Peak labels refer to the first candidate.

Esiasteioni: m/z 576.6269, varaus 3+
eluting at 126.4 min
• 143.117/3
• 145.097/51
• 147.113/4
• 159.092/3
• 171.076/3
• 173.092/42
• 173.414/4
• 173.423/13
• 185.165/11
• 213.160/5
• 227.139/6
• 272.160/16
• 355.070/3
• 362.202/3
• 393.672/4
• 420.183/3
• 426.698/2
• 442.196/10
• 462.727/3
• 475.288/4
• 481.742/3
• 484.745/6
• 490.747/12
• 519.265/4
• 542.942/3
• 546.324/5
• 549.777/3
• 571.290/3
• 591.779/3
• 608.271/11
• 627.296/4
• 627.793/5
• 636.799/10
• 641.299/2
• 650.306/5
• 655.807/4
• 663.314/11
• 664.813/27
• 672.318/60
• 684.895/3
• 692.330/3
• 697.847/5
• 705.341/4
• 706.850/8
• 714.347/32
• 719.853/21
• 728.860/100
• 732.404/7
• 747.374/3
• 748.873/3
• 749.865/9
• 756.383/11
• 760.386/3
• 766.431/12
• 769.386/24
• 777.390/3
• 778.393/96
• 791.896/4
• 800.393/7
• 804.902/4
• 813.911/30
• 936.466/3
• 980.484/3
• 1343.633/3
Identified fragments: no assignments
First choice: none found

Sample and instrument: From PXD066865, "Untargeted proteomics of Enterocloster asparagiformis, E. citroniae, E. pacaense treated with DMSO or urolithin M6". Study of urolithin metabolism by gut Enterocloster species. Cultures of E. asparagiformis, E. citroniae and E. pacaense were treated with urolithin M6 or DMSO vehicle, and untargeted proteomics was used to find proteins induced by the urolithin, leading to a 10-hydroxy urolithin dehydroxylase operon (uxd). The sample: material: cell lysate; treatment: vehicle (DMSO); time: 4 h. The peptides result from digestion with trypsin. MS instrument: Orbitrap Fusion.